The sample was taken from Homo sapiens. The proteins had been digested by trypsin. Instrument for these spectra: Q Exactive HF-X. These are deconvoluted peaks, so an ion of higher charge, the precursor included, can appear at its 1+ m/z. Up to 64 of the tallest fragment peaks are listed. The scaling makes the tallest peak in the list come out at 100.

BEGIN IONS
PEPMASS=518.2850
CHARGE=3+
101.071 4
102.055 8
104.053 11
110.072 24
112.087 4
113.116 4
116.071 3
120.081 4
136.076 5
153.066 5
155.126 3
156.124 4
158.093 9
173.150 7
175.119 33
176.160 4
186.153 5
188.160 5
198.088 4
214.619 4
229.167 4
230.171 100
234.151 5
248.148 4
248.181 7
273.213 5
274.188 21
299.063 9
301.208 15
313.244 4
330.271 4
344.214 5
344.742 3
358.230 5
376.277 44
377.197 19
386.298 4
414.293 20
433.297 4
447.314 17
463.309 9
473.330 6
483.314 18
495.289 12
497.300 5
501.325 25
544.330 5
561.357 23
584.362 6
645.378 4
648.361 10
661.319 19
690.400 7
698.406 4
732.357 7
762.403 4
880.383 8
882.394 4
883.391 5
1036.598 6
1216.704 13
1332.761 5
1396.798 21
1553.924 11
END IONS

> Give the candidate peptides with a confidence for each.
[TMT6plex]-ALSM[Oxidation]NTENAK[TMT6plex]
Confidence in the match: firm, 99%

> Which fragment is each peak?
imm. E (102.055); imm. M (104.053); whole tag (230.171); a1 (273.213); b1 (301.208); y1 (376.277); a2 (386.298); b2 (414.293); y2 (447.314); a3 (473.330); b3-H2O (483.314); b3 (501.325); y3-NH3 (544.330); y3 (561.357); b4-CH4SO (584.362); b4 (648.361); y4 (690.400); b5-CH4SO (698.406); b5 (762.403)

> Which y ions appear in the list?
y1, y2, y3 and y4.

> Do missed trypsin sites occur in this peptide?
Missed cleavages: none.